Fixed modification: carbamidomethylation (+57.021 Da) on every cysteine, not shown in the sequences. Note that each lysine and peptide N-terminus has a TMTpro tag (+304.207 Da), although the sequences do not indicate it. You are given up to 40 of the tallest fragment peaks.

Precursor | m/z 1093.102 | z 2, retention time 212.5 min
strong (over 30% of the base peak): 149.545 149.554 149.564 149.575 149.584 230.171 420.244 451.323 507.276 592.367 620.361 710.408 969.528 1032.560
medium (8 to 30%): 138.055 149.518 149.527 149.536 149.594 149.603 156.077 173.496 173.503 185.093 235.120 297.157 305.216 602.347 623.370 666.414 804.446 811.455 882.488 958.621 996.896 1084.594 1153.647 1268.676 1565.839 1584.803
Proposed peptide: DSLPSLDLASATSGDK [99%]
PTMs: only the fixed ones
Calculated monoisotopic mass: 2184.1771 Da
Backbone bonds with an ion: 12 of 15
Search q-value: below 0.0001
Measured neutral mass: 2184.189 Da
Order not shown by the fragments: P4-S5, L8-A9, G14-D15
Fragment ions: PS internal at 185.093; intact tag at 305.216; b1 at 420.244; y1 at 451.323; b2 at 507.276; a3 at 592.367; b3-H2O at 602.347; b3 at 620.361; y3 at 623.370; y4 at 710.408; b5 at 804.446; y5 at 811.455; y6 at 882.488; y7 at 969.528; b7 at 1032.560; precursor-NH3²⁺ at 1084.594; y9 at 1153.647; y10 at 1268.676; y13 at 1565.839

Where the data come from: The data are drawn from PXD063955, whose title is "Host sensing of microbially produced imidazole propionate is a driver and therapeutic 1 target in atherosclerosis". The sample was taken from Mus musculus. The protease here was trypsin. Acquisition details: instrument Orbitrap Fusion, fragmentation HCD.